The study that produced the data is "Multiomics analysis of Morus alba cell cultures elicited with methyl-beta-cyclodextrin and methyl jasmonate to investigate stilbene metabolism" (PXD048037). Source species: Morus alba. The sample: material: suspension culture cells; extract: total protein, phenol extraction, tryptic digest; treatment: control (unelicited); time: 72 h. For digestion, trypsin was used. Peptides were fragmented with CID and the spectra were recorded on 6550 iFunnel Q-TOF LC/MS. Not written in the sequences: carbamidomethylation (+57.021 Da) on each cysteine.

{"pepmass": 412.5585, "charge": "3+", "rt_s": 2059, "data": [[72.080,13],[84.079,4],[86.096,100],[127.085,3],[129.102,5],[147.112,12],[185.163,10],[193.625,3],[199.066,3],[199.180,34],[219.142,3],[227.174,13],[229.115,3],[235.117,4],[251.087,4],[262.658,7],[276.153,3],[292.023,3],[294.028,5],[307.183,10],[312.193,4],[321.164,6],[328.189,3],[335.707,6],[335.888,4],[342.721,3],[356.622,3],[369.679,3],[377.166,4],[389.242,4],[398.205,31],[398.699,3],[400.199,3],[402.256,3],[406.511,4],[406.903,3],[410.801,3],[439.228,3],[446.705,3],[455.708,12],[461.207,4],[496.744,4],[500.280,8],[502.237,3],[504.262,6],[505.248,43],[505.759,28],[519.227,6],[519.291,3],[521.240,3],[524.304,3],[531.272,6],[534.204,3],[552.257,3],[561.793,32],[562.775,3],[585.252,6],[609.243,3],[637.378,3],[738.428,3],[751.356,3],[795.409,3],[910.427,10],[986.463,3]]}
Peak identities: 147.11 -> y1 +K, 276.15 -> y2 +E, 389.24 -> y3 +I, 504.26 -> y4 +D, 321.16 -> y5++ +H, 795.41 -> y7 +GP, 398.21 -> y7++, 910.43 -> y8 +D, 455.71 -> y8++, 505.25 -> y9++ +V, 561.79 -> y10++ +L, 227.17 -> b2 +IL, 129.10 -> y1-H2O, 446.71 -> y8-H2O++, 496.74 -> y9-NH3++, 199.18 -> a2, 235.12 -> internal PH, 72.08 -> immonium V, 84.08 -> immonium K-NH3, 86.10 -> immonium L/I
Proposed peptide: ILVDGPHDIEK
Assignment confidence: 99%
Mods: none; Molecular formula: C55H90N14O18; Theoretical neutral mass: 1234.6558 Da; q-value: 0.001; Source protein: Fructose-bisphosphate aldolase (L484_013807, W9R450); Residues: 186-196; Termini: one end was not made by the enzyme